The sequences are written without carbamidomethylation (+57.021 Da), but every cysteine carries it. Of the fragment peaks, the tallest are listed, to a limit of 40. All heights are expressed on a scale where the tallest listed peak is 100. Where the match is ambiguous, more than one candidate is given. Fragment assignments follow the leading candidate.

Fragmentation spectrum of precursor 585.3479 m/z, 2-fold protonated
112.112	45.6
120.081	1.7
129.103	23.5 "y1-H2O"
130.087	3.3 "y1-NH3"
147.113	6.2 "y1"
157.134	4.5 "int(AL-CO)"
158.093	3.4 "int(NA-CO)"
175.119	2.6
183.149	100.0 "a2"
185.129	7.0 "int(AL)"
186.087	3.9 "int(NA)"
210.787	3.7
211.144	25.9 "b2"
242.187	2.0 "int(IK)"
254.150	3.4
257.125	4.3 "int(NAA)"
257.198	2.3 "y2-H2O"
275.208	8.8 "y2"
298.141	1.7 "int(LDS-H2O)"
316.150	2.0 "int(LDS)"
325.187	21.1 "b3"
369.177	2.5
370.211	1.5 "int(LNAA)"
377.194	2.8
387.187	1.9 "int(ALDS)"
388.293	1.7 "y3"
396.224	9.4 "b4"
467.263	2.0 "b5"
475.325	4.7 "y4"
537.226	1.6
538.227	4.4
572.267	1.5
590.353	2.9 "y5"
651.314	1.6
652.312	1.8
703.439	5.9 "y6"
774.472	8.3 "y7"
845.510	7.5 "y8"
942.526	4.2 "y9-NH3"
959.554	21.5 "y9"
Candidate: [Delta:H(2)C(2)]-ALNAALDSIKK, probability 85%
Precursor error: -0.3 ppm
Explained intensity: 80%
Bonds covered: 9 of 10
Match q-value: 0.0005
Precursor neutral mass: 1168.681 Da

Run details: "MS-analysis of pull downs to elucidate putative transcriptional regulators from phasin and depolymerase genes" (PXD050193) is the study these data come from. The biological material was derived from Cupriavidus necator H16. Conditions of this sample: strain: Re2058/pCB113 (derived from H16); material: promoter pull-down eluate from crude protein extract; medium: mineral salts medium with canola oil and urea; treatment: promoter DNA pull-down. Proteolysis: trypsin. The instrument in this experiment was Q Exactive HF. Multiply charged fragments may be listed at their singly charged m/z, since the data were charge-deconvoluted.